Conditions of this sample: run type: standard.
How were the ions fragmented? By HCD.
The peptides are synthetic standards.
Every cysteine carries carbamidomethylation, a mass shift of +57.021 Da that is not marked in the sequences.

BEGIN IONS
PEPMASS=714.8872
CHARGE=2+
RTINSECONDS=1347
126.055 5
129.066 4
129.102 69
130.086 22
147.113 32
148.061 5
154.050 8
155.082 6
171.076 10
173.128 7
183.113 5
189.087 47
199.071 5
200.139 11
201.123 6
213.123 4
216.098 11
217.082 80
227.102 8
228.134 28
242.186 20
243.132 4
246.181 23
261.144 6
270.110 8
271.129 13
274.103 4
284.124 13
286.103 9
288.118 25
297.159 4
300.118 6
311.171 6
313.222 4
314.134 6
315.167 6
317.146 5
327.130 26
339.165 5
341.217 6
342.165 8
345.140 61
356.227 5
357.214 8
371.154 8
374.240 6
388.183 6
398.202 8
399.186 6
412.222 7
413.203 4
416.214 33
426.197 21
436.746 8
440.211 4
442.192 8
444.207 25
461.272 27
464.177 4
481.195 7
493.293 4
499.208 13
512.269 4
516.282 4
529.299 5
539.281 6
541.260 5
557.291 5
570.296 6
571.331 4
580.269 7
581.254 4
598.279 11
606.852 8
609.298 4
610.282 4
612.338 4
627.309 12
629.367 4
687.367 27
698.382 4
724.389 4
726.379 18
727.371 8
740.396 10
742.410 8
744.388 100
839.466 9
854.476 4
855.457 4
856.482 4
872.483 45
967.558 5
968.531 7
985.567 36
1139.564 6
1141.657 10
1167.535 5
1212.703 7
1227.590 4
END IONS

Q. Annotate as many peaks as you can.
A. y1 (147.113) | y2 (246.181) | y3 (374.240) | y4 (461.272) | y6 (687.367) | y7 (744.388) | y8 (872.483) | y8(2+) (436.746) | y9 (985.567) | y11 (1141.657) | y11(2+) (571.331) | y12 (1212.703) | y12(2+) (606.852) | b2 (217.082) | b3 (288.118) | b4 (345.140) | b5 (444.207) | b6 (557.291) | b8 (742.410) | b9 (839.466) | y1-H2O (129.102) | y1-NH3 (130.086) | y3-H2O (356.227) | y3-NH3 (357.214) | y7-H2O (726.379) | y8-H2O (854.476) | y8-NH3 (855.457) | y9-H2O (967.558) | b2-H2O (199.071) | b3-H2O (270.110) | b4-H2O (327.130) | b5-H2O (426.197) | b6-H2O (539.281) | a2 (189.087) | a4 (317.146) | a5 (416.214) | a6 (529.299) | AG internal (129.066) | GP internal (155.082) | QV-CO internal (200.139) | SQ internal (216.098) | PE internal (227.102) | QV internal (228.134) | LK internal (242.186) | GPE internal (284.124) | PES internal (314.134) | SQV internal (315.167) | AGVL internal (341.217) | GPES internal (371.154) | KGPE internal (412.222) | PESQ internal (442.192) | PESQV internal (541.260)

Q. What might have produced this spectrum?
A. SEAGVLKGPESQVK
Confidence in the match: near certain

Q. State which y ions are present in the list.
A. y1, y2, y3, y4, y6, y7, y8, y9, y11 and y12.

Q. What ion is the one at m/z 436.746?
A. m/z 436.746 represents y8(2+), namely the last 8 residues (KGPESQVK), charge 2+.

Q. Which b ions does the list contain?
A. b2, b3, b4, b5, b6, b8 and b9.